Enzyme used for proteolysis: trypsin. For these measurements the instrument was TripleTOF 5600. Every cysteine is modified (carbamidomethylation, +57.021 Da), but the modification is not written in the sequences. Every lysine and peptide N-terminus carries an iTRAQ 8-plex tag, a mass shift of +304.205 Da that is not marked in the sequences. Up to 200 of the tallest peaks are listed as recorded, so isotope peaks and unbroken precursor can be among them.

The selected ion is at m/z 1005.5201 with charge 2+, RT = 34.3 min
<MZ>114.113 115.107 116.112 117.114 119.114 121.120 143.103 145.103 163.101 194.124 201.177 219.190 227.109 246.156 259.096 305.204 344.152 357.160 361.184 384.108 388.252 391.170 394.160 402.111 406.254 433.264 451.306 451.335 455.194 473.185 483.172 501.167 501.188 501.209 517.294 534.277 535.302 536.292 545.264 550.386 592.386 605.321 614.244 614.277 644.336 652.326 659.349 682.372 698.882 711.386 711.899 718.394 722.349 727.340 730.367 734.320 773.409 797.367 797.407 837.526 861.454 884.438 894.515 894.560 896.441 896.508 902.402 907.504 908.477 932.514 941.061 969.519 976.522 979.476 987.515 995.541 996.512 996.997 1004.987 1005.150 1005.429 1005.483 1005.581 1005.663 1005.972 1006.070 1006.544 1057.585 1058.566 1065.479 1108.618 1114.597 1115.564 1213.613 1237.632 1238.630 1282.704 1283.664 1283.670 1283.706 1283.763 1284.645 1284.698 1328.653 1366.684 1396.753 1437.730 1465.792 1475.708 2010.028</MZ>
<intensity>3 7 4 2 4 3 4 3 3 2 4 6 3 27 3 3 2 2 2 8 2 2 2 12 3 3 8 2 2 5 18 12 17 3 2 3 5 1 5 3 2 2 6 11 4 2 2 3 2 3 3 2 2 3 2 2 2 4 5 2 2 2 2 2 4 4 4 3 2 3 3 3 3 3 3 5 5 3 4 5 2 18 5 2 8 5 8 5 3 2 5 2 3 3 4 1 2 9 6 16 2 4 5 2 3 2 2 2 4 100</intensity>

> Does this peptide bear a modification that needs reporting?
Yes: deamidation on N13.

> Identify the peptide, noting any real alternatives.
TEFDVVIEEVPSN[Deamidated]AR
Confidence: 99%
Close rivals: none found

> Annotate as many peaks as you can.
p+ at 2010.028 | y2+ at 246.156 | reporter at 115.107 | p-H2O++ at 996.512 | y5+ at 545.264 | b6+ at 995.541 | b4+ at 797.407 | b2+ at 535.302 | b7+ at 1108.618 | reporter at 116.112 | y13+ at 1475.708 | y6+ at 644.336 | y8+ at 902.402 | reporter at 119.114 | reporter at 114.113 | b1+ at 406.254 | b9+ at 1366.684 | reporter at 121.120 | b3+ at 682.372 | p-NH3++ at 996.997 | reporter at 117.114 | b2-H2O+ at 517.294 | b10+ at 1465.792 | y12+ at 1328.653 | y3-NH3+ at 344.152 | y3+ at 361.184

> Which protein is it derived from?
Ribosomal protein L7/L12 C-terminal domain-containing protein (Ahy_B10g101663, A0A444X018), residues 199 to 213 (shared; other genes: 1).

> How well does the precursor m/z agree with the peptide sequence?
The theoretical m/z is 1005.5203, which gives an error of -0.2 ppm.

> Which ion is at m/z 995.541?
The ion b6+ gives the peak at m/z 995.541; it corresponds to the first 6 residues (TEFDVV), charge 1+.